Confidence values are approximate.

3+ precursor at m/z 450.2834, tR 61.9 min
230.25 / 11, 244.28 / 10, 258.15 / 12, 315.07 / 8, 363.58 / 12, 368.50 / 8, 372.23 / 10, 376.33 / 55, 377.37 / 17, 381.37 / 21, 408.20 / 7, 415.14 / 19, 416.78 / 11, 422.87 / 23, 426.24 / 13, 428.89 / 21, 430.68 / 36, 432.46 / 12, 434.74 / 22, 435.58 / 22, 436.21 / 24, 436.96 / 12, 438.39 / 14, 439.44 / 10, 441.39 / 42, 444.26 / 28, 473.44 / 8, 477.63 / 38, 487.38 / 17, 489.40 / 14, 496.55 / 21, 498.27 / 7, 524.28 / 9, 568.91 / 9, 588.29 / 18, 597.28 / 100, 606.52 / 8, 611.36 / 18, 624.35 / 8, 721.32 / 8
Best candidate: (tmt)-RELPFTK(tmt)
Probability correct: 99%
Bonds covered: 5 of 6; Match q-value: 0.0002; Protein match: YTH domain-containing protein 1 (YTHDC1, Q96MU7); Protein positions: 451-457; Neutral mass: 1347.828 Da
Assigned peaks: 258.15 b_2++; 363.58 b_4++; 376.33 y_1; 377.37 y_1 isotope; 436.96 b_5++; 477.63 y_2; 487.38 b_6++ or a_2; 498.27 b_2-NH3; 611.36 b_3-NH3; 624.35 y_3; 721.32 y_4

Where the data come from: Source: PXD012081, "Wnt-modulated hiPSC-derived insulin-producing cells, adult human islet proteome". The sample was sourced from Homo sapiens. Recorded for this sample: run type: fraction series; material: hiPSC-derived pancreatic endocrine cells and adult pancreatic islets (mixed in TMT pool); extract: basic pH reversed-phase peptide fraction. Enzymatic digestion was performed using trypsin. Acquisition details: instrument Orbitrap Fusion, fragmentation CID. The fragment scans are low resolution (about ±0.5 m/z).